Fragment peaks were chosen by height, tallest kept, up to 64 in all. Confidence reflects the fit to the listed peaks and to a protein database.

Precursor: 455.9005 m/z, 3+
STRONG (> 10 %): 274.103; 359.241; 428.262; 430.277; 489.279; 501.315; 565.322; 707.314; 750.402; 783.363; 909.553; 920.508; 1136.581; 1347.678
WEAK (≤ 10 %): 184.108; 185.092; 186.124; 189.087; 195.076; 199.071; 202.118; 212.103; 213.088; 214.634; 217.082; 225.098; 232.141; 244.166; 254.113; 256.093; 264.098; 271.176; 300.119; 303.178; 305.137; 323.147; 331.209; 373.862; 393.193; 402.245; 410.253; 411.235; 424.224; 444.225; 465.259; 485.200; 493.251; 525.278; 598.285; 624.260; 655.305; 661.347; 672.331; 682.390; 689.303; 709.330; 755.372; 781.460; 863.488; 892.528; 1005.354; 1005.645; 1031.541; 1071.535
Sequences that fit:
  QTSEGLGQHPVGR | very high
Modifications: none | Formula: C56H92N20O20 | Error: -0.0 ppm | Backbone bonds with an ion: 9 of 12 | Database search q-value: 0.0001 | From protein: Ubiquitin fusion degradation protein 4 (UFD4, P33202) | Position in protein: 134-146 | Taxon: Saccharomyces cerevisiae | Order not fixed by the main ion series: Q1-T2, G7-Q8, G12-R13
Peak identities: 189.087 is int TS, 199.071 is int SE-H2O, 202.118 is a2, 212.103 is b2-H2O, 213.088 is b2-NH3, 214.634 is y4++, 217.082 is int SE, 232.141 is y2, 256.093 is int SEG-H2O, 274.103 is int SEG, 300.119 is b3-NH3, 323.147 is int GQH, 331.209 is y3, 410.253 is y4-H2O, 411.235 is y4-NH3, 428.262 is y4, 485.200 is b5-H2O, 525.278 is y10++, 565.322 is y5, 598.285 is b6-H2O, 655.305 is b7-H2O, 750.402 is y7, 783.363 is b8-H2O, 863.488 is y8, 920.508 is y9, 1031.541 is y10-H2O, 1136.581 is y11

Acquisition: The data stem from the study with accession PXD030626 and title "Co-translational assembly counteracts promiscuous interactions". The analysed material came from Saccharomyces cerevisiae. Experimental condition: material: affinity pull-down eluate. Enzyme: trypsin. Instrument of acquisition: Orbitrap Fusion Lumos. Peaks come from MaxQuant's processed lists, in which most multiply charged fragments are given as 1+.